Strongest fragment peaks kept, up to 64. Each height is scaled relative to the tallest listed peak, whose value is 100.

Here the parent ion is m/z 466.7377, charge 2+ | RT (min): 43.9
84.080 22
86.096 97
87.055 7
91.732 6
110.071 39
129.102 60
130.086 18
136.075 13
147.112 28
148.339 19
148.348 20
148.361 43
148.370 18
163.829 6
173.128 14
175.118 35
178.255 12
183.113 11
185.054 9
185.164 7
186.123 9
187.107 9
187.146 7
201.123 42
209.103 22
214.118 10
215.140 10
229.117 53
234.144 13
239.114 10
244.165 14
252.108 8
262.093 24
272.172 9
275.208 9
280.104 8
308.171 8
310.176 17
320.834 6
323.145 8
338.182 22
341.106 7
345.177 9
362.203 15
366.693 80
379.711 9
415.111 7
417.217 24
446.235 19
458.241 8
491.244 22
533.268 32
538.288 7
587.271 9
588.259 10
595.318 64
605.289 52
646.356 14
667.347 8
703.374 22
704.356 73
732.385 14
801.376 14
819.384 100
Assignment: IDVNEQSK 0.99
Modifications: none; Error: -0.2 ppm; Bonds covered: 7 of 7; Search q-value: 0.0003; Measured neutral mass: 931.461 Da; Residues whose order the peaks leave open: none
Identified fragments: immonium K-NH3 (84.08); immonium L/I (86.10); immonium N (87.06); y1-H2O (129.10); y1-NH3 (130.09); y1 (147.11); int(VN-CO) (186.12); a2 (201.12); int(VN) (214.12); b2 (229.12); y2 (234.14); b3-H2O (310.18); y3-NH3 (345.18); y3 (362.20); y4 (491.24); y5-H2O (587.27); y5-NH3 (588.26); y5 (605.29); y6 (704.36); y7-H2O (801.38); y7 (819.38)

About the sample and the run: Sample details: organism: Saccharomyces cerevisiae. Cleavage enzyme: trypsin. Ions fragmented via HCD.